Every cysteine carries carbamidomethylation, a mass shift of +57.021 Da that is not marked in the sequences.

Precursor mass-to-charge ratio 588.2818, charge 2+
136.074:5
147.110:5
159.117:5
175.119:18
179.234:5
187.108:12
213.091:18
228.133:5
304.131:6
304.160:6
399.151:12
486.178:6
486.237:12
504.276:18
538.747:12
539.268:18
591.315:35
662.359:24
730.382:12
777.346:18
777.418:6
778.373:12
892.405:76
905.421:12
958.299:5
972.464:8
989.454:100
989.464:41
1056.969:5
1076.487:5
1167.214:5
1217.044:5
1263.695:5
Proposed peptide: VSPDDASTVER (very high)
Modifications: none
Theoretical neutral mass: 1174.5466 Da
Backbone bonds with an ion: 8 of 10
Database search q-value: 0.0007
Species: Cicer arietinum
Precursor neutral mass: 1174.549 Da
Stretches of unproven order: T8-V9
Peak annotations: [(175.119, "y1 +R"), (304.160, "y2 +E"), (504.276, "y4 +TV"), (591.315, "y5 +S"), (662.359, "y6 +A"), (892.405, "y8 +DD"), (989.454, "y9 +P"), (1076.487, "y10 +S"), (538.747, "y10(2+)"), (187.108, "b2 +VS"), (399.151, "internal PDDA")]

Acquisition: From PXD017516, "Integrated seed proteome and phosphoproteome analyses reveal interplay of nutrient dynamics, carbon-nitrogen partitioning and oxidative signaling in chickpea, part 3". This one is from Cicer arietinum. Digestion protease: trypsin. Mass spectrometer: TripleTOF 6600.